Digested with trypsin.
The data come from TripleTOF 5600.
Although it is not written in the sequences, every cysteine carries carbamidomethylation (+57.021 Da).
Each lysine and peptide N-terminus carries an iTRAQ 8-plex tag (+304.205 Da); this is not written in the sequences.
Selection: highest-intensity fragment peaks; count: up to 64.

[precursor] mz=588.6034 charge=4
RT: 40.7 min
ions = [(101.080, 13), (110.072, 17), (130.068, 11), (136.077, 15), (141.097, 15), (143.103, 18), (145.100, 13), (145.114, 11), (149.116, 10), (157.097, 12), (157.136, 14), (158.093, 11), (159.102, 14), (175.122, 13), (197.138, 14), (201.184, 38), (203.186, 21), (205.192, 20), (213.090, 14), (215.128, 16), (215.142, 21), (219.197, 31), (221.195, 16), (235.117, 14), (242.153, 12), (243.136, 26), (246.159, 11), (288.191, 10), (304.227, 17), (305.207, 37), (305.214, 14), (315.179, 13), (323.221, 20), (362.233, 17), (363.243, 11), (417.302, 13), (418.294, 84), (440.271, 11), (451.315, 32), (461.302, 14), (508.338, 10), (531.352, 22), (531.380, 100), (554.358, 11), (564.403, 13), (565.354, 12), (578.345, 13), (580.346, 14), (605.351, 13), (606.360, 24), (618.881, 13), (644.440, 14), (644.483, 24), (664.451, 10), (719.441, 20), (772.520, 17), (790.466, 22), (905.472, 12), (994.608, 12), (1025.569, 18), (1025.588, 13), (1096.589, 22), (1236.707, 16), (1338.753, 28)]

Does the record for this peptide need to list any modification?
The answer is no.

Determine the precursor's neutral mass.
Evaluating 4 × (m/z − 1.00728) gives 2350.384 Da.

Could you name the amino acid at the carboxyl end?
Arginine (R).

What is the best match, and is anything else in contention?
LLLQQLELAMETGKR
Confidence: firm

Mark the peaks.
158.093 (y1-NH3), 175.122 (y1), 305.214 (whole tag), 418.294 (b1), 531.380 (b2), 605.351 (y8^2), 664.451 (y3), 772.520 (b4), 1025.569 (y6), 1096.589 (y7), 1338.753 (y9)

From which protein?
N-alpha-acetyltransferase 25, NatB auxiliary subunit (NAA25, A0ABI8ADL7), residues 729 to 743.

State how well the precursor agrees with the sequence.
Calc. m/z 588.6040, error -1.0 ppm.

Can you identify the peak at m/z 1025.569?
At m/z 1025.569: y6, corresponding to the last 6 residues (METGKR), charge 1+.

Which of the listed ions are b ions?
b1, b2 and b4.